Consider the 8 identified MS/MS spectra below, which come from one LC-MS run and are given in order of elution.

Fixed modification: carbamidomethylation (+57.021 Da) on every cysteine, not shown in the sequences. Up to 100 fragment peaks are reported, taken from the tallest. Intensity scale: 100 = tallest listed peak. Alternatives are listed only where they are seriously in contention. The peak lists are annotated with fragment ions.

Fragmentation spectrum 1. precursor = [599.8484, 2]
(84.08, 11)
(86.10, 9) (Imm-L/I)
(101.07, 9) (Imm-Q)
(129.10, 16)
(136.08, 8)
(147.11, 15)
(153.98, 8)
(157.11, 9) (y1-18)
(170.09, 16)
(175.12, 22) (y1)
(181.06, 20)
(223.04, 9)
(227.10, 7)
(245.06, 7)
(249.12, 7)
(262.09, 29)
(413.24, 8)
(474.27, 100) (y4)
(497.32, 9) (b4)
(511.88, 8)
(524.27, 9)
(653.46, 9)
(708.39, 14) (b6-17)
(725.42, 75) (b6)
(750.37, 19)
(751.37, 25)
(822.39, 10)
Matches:
- RLQVLDPTTR [0.90]
Modifications: none
Molecular formula: C51H91N17O16

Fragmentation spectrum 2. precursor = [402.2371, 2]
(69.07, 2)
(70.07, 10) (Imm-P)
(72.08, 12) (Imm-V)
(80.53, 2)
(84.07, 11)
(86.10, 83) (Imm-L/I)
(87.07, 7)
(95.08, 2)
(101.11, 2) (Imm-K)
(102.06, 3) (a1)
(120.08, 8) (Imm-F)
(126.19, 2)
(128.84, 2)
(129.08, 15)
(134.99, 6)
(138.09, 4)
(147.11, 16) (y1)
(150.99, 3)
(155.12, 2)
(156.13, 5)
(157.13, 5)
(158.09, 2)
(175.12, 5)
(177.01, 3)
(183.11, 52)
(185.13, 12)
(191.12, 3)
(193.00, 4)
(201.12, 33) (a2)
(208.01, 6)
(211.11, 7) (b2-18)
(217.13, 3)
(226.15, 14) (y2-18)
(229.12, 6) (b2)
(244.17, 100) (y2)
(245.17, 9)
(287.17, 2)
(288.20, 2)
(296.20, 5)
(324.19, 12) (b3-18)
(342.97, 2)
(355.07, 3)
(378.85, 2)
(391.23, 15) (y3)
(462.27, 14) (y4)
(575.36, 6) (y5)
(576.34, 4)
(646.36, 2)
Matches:
- EVIAFPK [0.99]
Modifications: none
Molecular formula: C39H62N8O10

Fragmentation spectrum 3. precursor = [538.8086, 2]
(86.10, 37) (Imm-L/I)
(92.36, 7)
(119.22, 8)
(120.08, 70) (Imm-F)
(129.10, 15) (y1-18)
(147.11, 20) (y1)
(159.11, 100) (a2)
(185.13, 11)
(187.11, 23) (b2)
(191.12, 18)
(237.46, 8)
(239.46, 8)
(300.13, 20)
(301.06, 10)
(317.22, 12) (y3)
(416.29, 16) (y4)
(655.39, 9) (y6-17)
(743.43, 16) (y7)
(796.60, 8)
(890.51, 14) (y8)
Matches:
- SVFAQQVGLK [0.99]
Modifications: none
Molecular formula: C49H81N13O14

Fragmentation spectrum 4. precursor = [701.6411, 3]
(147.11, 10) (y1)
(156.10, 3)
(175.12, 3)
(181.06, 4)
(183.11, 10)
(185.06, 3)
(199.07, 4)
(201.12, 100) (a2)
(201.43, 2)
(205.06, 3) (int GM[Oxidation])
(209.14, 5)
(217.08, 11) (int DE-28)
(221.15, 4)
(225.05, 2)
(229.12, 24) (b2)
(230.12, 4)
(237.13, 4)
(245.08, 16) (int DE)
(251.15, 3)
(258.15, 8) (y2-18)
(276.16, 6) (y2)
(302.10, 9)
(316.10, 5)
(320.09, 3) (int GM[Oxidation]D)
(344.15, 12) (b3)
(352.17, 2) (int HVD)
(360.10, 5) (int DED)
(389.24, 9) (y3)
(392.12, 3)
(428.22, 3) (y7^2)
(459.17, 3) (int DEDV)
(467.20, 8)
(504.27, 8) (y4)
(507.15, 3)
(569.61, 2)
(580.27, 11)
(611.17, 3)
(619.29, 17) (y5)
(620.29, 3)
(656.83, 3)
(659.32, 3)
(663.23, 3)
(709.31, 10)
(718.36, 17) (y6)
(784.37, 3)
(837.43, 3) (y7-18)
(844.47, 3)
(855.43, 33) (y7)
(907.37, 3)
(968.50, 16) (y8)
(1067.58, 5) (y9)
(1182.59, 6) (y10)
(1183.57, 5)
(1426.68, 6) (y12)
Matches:
- DLDEGM[Oxidation]DEDVIHVDDLEK [0.99]
Modifications: oxidation on M6
Molecular formula: C86H135N21O38S

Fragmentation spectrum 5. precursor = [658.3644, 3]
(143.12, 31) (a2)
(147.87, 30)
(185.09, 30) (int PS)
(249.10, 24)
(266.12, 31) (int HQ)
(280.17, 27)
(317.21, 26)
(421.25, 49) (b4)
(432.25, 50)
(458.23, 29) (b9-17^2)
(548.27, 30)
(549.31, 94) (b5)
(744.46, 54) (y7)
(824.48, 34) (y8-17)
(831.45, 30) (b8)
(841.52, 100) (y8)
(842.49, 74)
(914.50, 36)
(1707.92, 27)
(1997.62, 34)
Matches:
- GLIHQPNATEAPSLINGIK [0.90]
Modifications: none
Molecular formula: C87H145N25O27

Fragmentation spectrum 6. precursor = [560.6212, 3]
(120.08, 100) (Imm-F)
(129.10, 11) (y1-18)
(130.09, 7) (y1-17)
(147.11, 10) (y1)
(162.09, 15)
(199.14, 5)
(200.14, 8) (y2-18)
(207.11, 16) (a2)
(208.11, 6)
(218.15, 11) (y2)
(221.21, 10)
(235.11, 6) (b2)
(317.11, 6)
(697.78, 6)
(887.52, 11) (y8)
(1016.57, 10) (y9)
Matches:
- FSSDNLEELKEAVAK [0.90]
Modifications: none
Molecular formula: C73H118N18O27

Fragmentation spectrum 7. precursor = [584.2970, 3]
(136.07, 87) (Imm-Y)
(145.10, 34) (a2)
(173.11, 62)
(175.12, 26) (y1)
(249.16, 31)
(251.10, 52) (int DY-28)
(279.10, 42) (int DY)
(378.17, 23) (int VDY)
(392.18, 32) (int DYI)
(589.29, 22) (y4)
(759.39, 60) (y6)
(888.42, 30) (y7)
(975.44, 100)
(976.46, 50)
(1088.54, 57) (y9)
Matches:
- ATVDYIISEGLYNHR [0.90]
Modifications: none
Molecular formula: C78H119N21O25

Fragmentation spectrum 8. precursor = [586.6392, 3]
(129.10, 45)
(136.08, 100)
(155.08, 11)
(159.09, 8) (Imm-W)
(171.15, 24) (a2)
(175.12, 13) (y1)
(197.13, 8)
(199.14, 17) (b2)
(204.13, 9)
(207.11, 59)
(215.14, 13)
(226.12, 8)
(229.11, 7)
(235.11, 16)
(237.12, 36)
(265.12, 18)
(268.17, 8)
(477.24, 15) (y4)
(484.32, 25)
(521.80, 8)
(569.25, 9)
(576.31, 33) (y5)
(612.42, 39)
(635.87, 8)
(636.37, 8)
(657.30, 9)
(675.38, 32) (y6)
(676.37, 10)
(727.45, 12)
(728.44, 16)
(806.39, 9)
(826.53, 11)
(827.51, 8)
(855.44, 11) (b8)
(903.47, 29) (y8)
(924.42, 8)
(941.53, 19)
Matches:
- VVEIGGWNPMVVSSQR [0.90]
Modifications: none
Molecular formula: C77H124N22O23S

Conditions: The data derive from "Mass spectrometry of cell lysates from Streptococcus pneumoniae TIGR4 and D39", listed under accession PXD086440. Organisms in this study: Streptococcus pneumoniae TIGR4 and Streptococcus pneumoniae D39. Experimental condition: strain: TIGR4; genotype: wild type; material: cell lysate; extract: size-exclusion fractions 4-5, >10 kDa, SDS-PAGE band. Proteins were proteolysed with trypsin. The peptides were measured on Q Exactive HF.